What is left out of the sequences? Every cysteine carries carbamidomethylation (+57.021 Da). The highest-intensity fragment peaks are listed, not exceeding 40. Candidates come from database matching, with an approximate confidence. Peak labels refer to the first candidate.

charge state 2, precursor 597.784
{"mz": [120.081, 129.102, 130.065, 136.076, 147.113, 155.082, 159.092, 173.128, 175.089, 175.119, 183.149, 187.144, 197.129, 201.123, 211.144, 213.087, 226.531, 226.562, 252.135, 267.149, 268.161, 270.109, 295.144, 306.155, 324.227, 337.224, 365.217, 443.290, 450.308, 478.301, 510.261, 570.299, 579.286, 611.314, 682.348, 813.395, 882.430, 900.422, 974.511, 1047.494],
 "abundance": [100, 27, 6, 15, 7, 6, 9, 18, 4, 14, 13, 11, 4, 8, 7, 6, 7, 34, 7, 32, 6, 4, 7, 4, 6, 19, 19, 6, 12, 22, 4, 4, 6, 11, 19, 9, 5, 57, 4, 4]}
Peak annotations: imm F at 120.08 | y8 at 900.42 | a2 at 267.15 | y6 at 682.35 | y1 at 175.12 | y5 at 611.31 | y7 at 813.40 | b2 at 295.14 | y8-H2O at 882.43 | y9 at 1047.49 | y4 at 510.26 | y5(2+) at 306.16
Sequences that fit:
1. FFSMATSFTR - secure, 99%
Mods: none
Calculated mass: 1193.5539 Da
Matched intensity: 47%
Species: Fervidobacterium pennivorans
Specificity: one end was not made by the enzyme
Stretches of unproven order: S7-T9

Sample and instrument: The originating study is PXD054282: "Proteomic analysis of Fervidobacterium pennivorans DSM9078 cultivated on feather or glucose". The specimen is from Fervidobacterium pennivorans DSM 9078. Recorded for this sample: strain: DSM 9078; genome: CP003260. Digestion of the proteins employed trypsin. The spectra were recorded on Orbitrap Exploris 480.